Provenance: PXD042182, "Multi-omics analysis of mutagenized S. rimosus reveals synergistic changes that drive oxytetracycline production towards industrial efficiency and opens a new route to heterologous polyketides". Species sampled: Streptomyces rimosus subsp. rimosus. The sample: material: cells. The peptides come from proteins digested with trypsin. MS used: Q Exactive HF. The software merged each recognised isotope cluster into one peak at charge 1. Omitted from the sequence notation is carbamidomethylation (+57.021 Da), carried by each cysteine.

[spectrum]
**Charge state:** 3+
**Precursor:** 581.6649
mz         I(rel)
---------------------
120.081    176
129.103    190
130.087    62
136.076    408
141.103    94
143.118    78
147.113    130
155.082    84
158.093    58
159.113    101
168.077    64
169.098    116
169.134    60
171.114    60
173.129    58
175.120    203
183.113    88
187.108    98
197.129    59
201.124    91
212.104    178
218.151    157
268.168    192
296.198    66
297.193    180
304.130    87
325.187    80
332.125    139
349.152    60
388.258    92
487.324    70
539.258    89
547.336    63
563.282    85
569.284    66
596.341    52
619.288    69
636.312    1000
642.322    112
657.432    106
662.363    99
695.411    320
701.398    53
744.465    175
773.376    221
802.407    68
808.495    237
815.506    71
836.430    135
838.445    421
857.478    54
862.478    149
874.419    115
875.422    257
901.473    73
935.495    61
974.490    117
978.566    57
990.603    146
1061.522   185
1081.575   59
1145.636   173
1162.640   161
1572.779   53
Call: KLGEPAVIVTVPGSGYR (prob. 90%)
Formula: C79H131N21O23
Error: +0.1 ppm
Cleavages seen: 7 of 16
Protein's organism: Streptomyces rimosus
Stretches of unproven order: K1-A6, T10-V11, G13-Y16
Explained peaks: 636.312 [y6], 136.076 [immonium Y], 695.411 [b7], 808.495 [b8], 175.120 [y1], 268.168 [internal PAV], 990.603 [b10-H2O], 836.430 [y8], 141.103 [b3-H2O 2+], 539.258 [y5], 619.288 [y6-NH3], 935.495 [y9], 158.093 [y1-NH3], 596.341 [b6]